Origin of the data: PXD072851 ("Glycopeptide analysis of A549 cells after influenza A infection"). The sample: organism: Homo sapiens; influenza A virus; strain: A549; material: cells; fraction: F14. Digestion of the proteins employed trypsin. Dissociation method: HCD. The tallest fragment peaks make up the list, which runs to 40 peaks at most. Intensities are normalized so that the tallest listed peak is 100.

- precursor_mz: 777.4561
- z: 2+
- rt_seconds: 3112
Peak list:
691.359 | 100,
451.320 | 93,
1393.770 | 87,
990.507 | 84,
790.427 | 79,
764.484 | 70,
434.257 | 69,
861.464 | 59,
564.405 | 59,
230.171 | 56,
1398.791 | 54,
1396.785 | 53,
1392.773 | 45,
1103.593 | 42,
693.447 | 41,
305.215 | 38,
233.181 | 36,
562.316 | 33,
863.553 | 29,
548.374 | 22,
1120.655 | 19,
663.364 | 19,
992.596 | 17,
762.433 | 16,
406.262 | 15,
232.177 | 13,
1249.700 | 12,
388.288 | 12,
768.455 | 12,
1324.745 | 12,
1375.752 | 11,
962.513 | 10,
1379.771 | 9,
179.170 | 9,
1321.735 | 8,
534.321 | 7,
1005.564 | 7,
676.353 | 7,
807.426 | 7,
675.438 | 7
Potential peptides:
  [TMTpro]-EQEVAELK[TMTpro] (prob. 99%)
Formula: C56[13C]14H118N12[15N]4O22 | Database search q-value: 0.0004 | Measured neutral mass: 1552.898 Da | Order not shown by the fragments: none
Peaks accounted for: 305.215 [whole tag]; 406.262 [a1]; 434.257 [b1]; 451.320 [y1]; 534.321 [a2]; 562.316 [b2]; 564.405 [y2]; 663.364 [a3]; 675.438 [y3-H2O]; 691.359 [b3]; 693.447 [y3]; 762.433 [a4]; 764.484 [y4]; 768.455 [parent-H2O++]; 790.427 [b4]; 861.464 [b5]; 863.553 [y5]; 962.513 [a6]; 990.507 [b6]; 992.596 [y6]; 1103.593 [b7]; 1120.655 [y7]